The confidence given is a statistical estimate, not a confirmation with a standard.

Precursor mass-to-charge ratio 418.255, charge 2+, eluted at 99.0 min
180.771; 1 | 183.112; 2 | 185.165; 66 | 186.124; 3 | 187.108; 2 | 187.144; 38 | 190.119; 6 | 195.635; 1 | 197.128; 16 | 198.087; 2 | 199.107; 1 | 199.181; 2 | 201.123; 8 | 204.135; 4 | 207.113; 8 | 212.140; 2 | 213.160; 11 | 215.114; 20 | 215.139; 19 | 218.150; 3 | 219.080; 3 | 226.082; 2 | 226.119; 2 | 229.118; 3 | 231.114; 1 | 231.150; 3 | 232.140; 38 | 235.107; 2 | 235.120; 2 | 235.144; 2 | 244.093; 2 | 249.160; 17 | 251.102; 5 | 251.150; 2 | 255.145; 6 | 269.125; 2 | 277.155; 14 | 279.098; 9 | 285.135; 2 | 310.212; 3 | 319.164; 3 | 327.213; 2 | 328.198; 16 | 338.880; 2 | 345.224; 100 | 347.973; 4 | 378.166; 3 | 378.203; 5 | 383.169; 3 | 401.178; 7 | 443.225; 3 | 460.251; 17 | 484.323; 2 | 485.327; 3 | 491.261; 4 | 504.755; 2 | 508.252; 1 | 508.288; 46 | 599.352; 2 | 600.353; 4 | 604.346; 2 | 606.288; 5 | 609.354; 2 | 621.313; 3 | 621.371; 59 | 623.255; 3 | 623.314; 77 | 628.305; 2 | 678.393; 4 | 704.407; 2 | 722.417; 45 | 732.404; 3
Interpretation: ITLYIGR - confident
Modified residues: none | Formula: C39H66N10O10 | Intensity explained: 58% | Bond coverage: 5 of 6 | Protein match: Fibronectin-binding protein, putative (CT0745, Q8KEE4) | Position in protein: 439-445 | Organism: Chlorobaculum tepidum | Precursor neutral mass: 834.495 Da | Residues the ladder does not order: G6-R7
Matched peaks: a2+ 187.144 | b2-H2O+ 197.128 | y2-NH3+ 215.114 | b2+ 215.139 | y2+ 232.140 | internal LY-CO 249.160 | internal LY 277.155 | b3-H2O+ 310.212 | y3-H2O+ 327.213 | y3-NH3+ 328.198 | y3+ 345.224 | internal TLY 378.203 | y4-NH3+ 491.261 | y4+ 508.288 | y5-NH3+ 604.346 | y5+ 621.371 | y6-H2O+ 704.407 | y6+ 722.417

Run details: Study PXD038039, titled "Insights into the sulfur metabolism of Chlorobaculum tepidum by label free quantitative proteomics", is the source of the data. In terms of species, the sample is from Chlorobaculum tepidum TLS. Recorded for this sample: material: whole cell lysate; time: 20 hours post incubation. The digesting enzyme was trypsin. Fragmentation used: HCD.